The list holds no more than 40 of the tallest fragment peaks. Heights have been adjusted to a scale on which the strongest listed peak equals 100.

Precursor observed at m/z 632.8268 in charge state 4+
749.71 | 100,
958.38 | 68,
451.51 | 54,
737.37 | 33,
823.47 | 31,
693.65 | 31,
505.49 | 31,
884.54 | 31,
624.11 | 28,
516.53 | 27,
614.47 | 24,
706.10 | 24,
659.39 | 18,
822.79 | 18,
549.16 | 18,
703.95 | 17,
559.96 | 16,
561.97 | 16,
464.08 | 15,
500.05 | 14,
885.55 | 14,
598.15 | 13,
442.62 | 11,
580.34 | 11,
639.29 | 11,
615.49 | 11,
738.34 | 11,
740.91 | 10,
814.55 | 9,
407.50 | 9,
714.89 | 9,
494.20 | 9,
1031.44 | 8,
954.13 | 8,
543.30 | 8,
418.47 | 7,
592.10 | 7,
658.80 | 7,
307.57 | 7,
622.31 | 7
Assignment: [TMTpro]-AFVDFFSQC[Carbamidomethyl]LHEEYK[TMTpro] 99%
Formula: C105[13C]14H172N22[15N]4O32S; Calculated mass: 2527.2703 Da; Mass error: +3.1 ppm; Share of listed intensity explained: 74%; Cleavages seen: 9 of 14; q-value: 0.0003; Measured neutral mass: 2527.278 Da; Order not shown by the fragments: A1-V3, L10-E13
Marked peaks:
mz,ion
307.57,y(2)++
451.51,y(1)+
500.05,y(9)+++
505.49,y(5)++ or b(2)-H2O+
516.53,b(6)++
549.16,y(10)+++
559.96,b(7)++
561.97,y(6)++
592.10,y(11)-H2O+++
598.15,y(11)+++
614.47,y(2)+
615.49,y(2)+ isotope
622.31,b(3)+
624.11,b(8)++
703.95,b(9)++
706.10,y(8)++
737.37,b(4)+
738.34,b(4)+ isotope
749.71,y(9)++
822.79,y(10)++
884.54,b(5)+
885.55,b(5)+ isotope
954.13,y(12)++
958.38,b(13)++

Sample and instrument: The sample analysed here came from Mus musculus. Sample conditions: material: retina; mixed conditions: nine mouse strains at 4, 12 and 18 months, both sexes, plus pooled carrier channel. Digested with trypsin. For these measurements the instrument was Orbitrap Eclipse and fragmentation was done by CID. Fragment masses are of low resolution, good to about 0.5 m/z.